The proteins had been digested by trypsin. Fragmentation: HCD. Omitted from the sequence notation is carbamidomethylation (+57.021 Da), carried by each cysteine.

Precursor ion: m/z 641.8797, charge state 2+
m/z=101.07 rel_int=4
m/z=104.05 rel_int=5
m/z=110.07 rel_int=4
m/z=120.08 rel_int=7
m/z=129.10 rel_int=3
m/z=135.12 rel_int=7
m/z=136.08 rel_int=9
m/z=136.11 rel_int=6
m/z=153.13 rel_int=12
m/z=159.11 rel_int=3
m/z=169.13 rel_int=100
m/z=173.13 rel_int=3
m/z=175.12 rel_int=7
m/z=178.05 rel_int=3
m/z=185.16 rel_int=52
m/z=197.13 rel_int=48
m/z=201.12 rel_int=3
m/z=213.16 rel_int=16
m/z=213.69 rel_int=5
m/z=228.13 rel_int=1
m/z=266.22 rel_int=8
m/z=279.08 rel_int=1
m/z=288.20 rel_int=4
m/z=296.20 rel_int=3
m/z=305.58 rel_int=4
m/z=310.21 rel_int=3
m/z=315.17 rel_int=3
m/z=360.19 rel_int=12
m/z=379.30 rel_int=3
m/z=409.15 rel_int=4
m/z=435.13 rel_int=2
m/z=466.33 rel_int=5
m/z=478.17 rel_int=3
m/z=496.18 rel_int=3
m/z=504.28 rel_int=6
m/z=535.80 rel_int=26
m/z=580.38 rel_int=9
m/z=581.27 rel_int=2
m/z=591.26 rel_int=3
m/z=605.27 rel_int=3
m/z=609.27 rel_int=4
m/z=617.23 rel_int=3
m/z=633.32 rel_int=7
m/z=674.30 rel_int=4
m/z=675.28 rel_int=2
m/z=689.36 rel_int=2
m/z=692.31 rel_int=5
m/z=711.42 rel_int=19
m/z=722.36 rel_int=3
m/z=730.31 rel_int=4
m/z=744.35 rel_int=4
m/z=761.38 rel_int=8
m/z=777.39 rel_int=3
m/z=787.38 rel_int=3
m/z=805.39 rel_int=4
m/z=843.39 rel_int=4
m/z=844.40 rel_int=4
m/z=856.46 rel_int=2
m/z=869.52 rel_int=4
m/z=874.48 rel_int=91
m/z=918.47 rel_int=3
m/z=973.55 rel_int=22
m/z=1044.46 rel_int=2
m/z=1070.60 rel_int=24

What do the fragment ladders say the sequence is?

With m/z 641.8797 and charge 2+, the precursor has a neutral mass of 1281.745 Da.

y series, C-terminal residue first, counted from water plus a proton (19.018):
y1 153.13: +134.11 = K(+6.02)
y2 266.22: +113.09 = L/I
y3 379.30: +113.08 = L/I
y4 466.33: +87.03 = S
y5 580.38: +114.05 = N
y6 711.42: +131.04 = M
y7 874.48: +163.06 = Y
y8 973.55: +99.07 = V
y9 1070.60: +97.05 = P
Remaining mass between the last y ion and MH+: 212.15 = a gap consistent with L/I + V

b ladder as read from the N-terminus, with a proton (1.007) as the base:
b2 213.16: +212.15 = a gap consistent with L/I + V
b3 310.21: +97.05 = P

Together the steps give {212.15}PVYMNSLLK(+6.02), with each open stretch written as its mass. I and L are not distinguished.

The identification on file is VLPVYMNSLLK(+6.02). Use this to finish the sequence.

Gap 212.15 -> VL (212.152)
Total: 1281.746 Da calculated, 1281.745 Da from the precursor.

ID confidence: firm
Fragment assignments: Imm-M (104.05), y(1)-H2O (135.12), Imm-Y (136.08), y(1)-NH3 (136.11), y(1) (153.13), int. PV-CO (169.13), int. SL-CO (173.13), a(2) (185.16), int. PV (197.13), int. SL (201.12), b(2) (213.16), y(2) (266.22), b(3) (310.21), int. NSL (315.17), int. PVY (360.19), y(3) (379.30), int. YMN (409.15), y(4) (466.33), int. YMNS (496.18), y(9)++ (535.80), y(5) (580.38), int. PVYMN (605.27), int. PVYMNS (692.31), y(6) (711.42), y(7)-H2O (856.46), y(7) (874.48), y(8) (973.55), y(9) (1070.60)